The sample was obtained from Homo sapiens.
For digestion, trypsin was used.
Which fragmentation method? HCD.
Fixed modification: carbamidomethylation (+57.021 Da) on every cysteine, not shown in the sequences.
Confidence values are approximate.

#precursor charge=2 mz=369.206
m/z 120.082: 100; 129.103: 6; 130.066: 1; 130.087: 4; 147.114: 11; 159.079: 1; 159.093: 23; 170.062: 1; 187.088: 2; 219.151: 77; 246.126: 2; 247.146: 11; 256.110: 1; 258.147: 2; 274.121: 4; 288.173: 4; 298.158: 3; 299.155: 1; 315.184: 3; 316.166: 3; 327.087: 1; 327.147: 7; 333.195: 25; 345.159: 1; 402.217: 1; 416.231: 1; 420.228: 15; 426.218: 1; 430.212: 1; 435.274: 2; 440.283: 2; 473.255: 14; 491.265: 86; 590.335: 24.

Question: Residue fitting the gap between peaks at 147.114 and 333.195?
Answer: Here the gap is 186.081, a match for tryptophan (W) with its residue mass of 186.079.

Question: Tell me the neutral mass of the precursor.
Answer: Evaluating 2 × (m/z − 1.00728) gives 736.397 Da.

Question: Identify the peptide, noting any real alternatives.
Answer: FVASWK (prob. 99%)

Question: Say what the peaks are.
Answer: 120.082 (immonium F); 129.103 (y1-18); 130.087 (y1-17); 147.114 (y1); 159.079 (AS internal); 159.093 (immonium W); 219.151 (a2); 246.126 (SW-28 internal); 247.146 (b2); 256.110 (SW-18 internal); 258.147 (VAS internal); 274.121 (SW internal); 315.184 (y2-18); 316.166 (y2-17); 327.147 (ASW-18 internal); 333.195 (y2); 345.159 (ASW internal); 402.217 (y3-18); 420.228 (y3); 473.255 (y4-18); 491.265 (y4); 590.335 (y5)

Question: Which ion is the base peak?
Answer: The identity of the m/z 120.082 peak is immonium F: the immonium ion of phenylalanine.

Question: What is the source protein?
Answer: Cytoplasmic dynein 2 heavy chain 1 (DYNC2H1, Q8NCM8), residues 4200 to 4205.